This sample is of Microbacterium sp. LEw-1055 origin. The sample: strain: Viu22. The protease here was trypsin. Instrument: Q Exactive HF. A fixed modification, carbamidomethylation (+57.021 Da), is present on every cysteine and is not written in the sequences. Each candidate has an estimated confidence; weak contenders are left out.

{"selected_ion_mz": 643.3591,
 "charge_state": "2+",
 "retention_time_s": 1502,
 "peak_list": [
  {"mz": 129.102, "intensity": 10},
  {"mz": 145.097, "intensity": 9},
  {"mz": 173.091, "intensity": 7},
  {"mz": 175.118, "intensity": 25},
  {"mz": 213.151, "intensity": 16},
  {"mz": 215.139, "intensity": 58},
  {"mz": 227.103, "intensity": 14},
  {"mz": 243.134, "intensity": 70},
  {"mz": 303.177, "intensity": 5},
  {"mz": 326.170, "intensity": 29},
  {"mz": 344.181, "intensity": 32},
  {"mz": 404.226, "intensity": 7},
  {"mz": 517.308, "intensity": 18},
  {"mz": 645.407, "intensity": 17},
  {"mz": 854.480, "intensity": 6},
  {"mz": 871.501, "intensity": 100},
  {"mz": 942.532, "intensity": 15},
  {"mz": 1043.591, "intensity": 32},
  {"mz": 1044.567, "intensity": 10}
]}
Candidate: LETAPEKLTQR (confidence 99%)
Mass error: -0.1 ppm
Explained intensity: 93%
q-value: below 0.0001
Order taken from the database: L1-E2, P5-E6
Ion assignments:
| m/z | ion |
|---|---|
| 145.097 | int TA-CO |
| 173.091 | int TA |
| 175.118 | y1 |
| 215.139 | a2 |
| 227.103 | int PE |
| 243.134 | b2 |
| 303.177 | y2 |
| 326.170 | b3-H2O |
| 344.181 | b3 |
| 404.226 | y3 |
| 517.308 | y4 |
| 645.407 | y5 |
| 854.480 | y7-NH3 |
| 871.501 | y7 |
| 942.532 | y8 |
| 1043.591 | y9 |